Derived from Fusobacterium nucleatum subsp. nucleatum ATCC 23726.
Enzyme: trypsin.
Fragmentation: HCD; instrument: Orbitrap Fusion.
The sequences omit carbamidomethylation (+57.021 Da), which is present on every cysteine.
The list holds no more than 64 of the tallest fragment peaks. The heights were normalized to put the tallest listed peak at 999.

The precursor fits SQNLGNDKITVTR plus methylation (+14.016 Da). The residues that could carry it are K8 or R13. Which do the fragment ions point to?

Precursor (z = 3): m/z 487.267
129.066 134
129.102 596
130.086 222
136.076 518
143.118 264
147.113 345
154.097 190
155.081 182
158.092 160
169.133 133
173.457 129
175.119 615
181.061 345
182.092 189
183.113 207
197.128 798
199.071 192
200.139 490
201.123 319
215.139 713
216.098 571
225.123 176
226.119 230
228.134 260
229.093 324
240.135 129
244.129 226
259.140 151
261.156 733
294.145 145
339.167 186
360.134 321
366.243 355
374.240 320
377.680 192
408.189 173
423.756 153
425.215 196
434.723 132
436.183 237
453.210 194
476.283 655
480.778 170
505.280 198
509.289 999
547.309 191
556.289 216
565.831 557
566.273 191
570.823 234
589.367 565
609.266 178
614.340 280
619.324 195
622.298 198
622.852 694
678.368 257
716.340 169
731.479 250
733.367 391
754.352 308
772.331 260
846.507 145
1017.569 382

Localization to K8 is in line with y1 at 175.119, y4 at 476.283 and y5 at 589.367; localization to R13 is not. Result: site K8, SQNLGNDK(me)ITVTR.

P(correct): 0.90
Labelled peaks:
y9 2+	509.289
y11 2+	622.852
y4	476.283
y1	175.119
b2	216.098
y5	589.367
y10 2+	565.831
y9	1017.569
y6 2+	366.243
y11-NH3 2+	614.340
y12-NH3 2+	678.368
y6	731.479
b4-H2O	425.215
b2-NH3	199.071
y8 2+	480.778
y1-NH3	158.092
y7 2+	423.756
y2-NH3	259.140
y7	846.507